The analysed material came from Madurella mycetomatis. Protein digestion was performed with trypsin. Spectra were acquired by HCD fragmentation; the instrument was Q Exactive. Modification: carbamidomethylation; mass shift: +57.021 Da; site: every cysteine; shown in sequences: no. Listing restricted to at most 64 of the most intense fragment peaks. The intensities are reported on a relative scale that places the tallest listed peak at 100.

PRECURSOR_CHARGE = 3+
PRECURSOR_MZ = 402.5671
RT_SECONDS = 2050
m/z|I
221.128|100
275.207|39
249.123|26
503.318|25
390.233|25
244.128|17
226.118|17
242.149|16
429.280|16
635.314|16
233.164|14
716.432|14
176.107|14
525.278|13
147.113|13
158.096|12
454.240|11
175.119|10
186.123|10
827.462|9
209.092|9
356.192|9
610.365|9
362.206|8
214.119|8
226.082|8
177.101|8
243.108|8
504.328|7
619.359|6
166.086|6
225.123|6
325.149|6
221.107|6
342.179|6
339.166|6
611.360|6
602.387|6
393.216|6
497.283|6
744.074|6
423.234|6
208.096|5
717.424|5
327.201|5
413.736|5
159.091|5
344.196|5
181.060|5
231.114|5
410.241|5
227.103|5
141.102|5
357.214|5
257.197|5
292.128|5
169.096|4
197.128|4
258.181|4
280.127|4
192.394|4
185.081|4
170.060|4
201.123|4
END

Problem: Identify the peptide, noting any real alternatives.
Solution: {"TFLQNVIDKK": 0.99}

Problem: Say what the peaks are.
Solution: 147.113 (y1); 186.123 (internal NV-CO); 214.119 (internal NV); 221.128 (a2); 231.114 (b2-H2O); 242.149 (internal LQ); 243.108 (internal QN); 244.128 (internal DK); 249.123 (b2); 257.197 (y2-H2O); 258.181 (y2-NH3); 275.207 (y2); 327.201 (internal NVI); 342.179 (internal QNV); 344.196 (b3-H2O); 356.192 (internal LQN); 357.214 (internal IDK); 362.206 (b3); 390.233 (y3); 503.318 (y4); 602.387 (y5); 716.432 (y6); 827.462 (y7-NH3)

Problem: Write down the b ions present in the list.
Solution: b2 and b3.

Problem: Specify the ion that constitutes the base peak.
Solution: The ion observed at m/z 221.128 is a2. It represents the first 2 residues (TF), charge 1+, minus CO.